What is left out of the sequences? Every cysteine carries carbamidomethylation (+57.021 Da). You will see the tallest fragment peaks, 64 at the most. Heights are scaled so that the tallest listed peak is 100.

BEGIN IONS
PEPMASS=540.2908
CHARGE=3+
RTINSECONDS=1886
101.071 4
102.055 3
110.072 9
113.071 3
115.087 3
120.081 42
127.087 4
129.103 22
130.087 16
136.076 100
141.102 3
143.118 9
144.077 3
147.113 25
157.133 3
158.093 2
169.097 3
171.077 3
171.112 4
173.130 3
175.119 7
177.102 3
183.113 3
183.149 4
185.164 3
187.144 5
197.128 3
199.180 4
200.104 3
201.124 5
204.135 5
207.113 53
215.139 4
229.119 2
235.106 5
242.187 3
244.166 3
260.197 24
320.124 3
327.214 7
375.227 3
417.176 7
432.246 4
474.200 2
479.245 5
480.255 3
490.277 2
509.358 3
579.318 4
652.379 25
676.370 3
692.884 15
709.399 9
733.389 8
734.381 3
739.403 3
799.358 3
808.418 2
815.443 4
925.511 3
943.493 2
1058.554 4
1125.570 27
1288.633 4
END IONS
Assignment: AYGLRPIDGPFGDIK (confidence 99%)
Modified residues: none
Molecular formula: C75H115N19O21
Monoisotopic mass: 1617.8515 Da
Mass error: -0.6 ppm
Share of listed intensity explained: 66%
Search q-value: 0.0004
Neutral mass: 1617.851 Da
Residues whose order the peaks leave open: A1-Y2, G3-R5, P6-D8
Peak identities: 147.113 (y1) | 260.197 (y2) | 375.227 (y3) | 432.246 (y4) | 579.318 (y5) | 676.370 (y6) | 733.389 (y7) | 1058.554 (y10) | 692.884 (y13++) | 235.106 (b2) | 943.493 (b9) | 129.103 (y1-H2O) | 130.087 (y1-NH3) | 242.187 (y2-H2O) | 207.113 (a2) | 143.118 (int GL-CO) | 171.112 (int GL) | 201.124 (int ID-CO) | 229.119 (int ID) | 320.124 (int FGD) | 327.214 (int GLR) | 417.176 (int DGPF) | 490.277 (int YGLR) | 120.081 (imm. F) | 136.076 (imm. Y)

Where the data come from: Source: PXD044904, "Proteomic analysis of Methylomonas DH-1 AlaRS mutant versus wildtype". Organism(s): Methylomonas sp. Experimental condition: strain: DH-1; material: cells; medium: nitrate mineral salts medium with 20% methane. Proteolytic enzyme: trypsin. Acquired on Q Exactive Plus with HCD.